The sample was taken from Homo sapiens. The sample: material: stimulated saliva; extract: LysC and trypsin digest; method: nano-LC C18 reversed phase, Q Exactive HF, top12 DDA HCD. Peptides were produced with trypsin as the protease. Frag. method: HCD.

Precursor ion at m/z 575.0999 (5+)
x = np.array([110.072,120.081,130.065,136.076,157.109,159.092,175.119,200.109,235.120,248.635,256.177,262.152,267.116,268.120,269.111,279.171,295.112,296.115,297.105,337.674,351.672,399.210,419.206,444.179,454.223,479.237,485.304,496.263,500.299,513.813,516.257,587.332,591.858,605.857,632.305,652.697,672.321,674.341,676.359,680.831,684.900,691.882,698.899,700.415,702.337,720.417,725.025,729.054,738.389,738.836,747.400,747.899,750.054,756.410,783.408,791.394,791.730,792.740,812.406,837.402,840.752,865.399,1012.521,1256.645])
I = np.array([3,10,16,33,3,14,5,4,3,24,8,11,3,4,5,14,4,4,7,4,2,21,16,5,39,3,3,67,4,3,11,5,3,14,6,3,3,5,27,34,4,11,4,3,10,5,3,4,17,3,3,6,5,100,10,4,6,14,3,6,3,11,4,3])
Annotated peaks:
  175.119 y1 +R
  262.152 y2 +S
  399.210 y3 +H
  200.109 y3^2+
  496.263 y4 +P
  248.635 y4^2+
  632.305 y9^2+
  680.831 y10^2+ +P
  454.223 y10^3+
  791.394 y19^3+
  256.177 b2 +RV
  500.299 b4 +PF
  587.332 b5 +S
  700.415 b6 +L
  485.304 b8^2+ +LR
  513.813 b9^2+ +G
  605.857 b11^2+ +PS
  698.899 b12^2+ +W
  756.410 b13^2+ +D
  676.359 b17^3+
  738.389 b18^3+ +W
  792.740 b19^3+ +Y
  157.109 y1-H2O
  479.237 y4-NH3
  672.321 y10-NH3^2+
  120.081 b2-NH3^2+
  747.400 b13-H2O^2+
  747.899 b13-NH3^2+
  235.120 PH internal
  419.206 FRD internal
  516.257 DPFR internal
  702.337 PFRDW internal
  865.399 PFRDWY internal
  110.072 imm(H)
  136.076 imm(Y)
  159.092 imm(W)
  791.730 y19^3+ isotope
Shortlist:
1) RVPFSLLRGPSWDPFRDWYPHSR, very high
Formula: C135H191N39O32 | Monoisotopic mass: 2870.4517 Da | Precursor mass error: +4.0 ppm | Intensity explained: 80% | Source protein: Heat shock protein beta-1 (HSPB1, P04792) | Precursor neutral mass: 2870.463 Da | Residues whose order the peaks leave open: R1-V2, P3-F4, L7-R8, P10-S11, F15-D17